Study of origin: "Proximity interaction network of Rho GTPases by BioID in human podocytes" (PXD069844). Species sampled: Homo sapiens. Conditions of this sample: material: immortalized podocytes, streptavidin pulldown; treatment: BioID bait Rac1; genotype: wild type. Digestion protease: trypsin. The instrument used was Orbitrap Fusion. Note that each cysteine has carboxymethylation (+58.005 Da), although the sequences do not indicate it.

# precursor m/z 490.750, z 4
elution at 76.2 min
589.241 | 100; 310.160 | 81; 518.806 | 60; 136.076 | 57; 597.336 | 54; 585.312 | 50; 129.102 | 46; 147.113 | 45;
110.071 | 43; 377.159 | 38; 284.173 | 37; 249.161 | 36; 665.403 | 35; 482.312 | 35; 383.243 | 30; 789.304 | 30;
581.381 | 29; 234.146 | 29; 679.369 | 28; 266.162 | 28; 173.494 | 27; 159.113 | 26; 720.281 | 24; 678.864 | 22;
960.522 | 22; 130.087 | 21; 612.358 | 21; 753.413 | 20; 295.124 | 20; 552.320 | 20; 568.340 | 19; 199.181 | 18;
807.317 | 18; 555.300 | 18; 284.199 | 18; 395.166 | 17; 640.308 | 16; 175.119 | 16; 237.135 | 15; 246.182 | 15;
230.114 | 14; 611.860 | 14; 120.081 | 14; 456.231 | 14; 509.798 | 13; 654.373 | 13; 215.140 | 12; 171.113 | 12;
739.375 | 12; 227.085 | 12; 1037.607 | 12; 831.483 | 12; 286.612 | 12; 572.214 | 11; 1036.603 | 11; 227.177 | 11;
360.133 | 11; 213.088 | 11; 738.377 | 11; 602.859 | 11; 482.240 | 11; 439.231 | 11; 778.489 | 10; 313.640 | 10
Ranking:
* EQHPDMSVTK(bio)VVVHK (prob. 0.90)
Modified residues: biotinylation on K10 | Explained intensity: 46% | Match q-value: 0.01 | From protein: Band 4.1-like protein 3 (EPB41L3, Q9Y2J2) | Residues: 1062-1076
Assignments: {"110.071": "imm. H", "129.102": "y1-H2O", "130.087": "y1-NH3", "147.113": "y1", "230.114": "a2", "266.162": "y2-H2O", "284.173": "y2", "295.124": "b5-H2O(2+)", "377.159": "b3-H2O", "383.243": "y3", "395.166": "b3", "482.312": "y4", "509.798": "y7-H2O(2+)", "518.806": "y7(2+)", "555.300": "internal VTK(bio)", "568.340": "y8(2+)", "581.381": "y5", "589.241": "b5-H2O", "611.860": "y9(2+)", "612.358": "y9(2+)+i", "654.373": "internal VTK(bio)V", "720.281": "b6-H2O", "807.317": "b7-H2O", "1036.603": "y7", "1037.607": "y7+i"}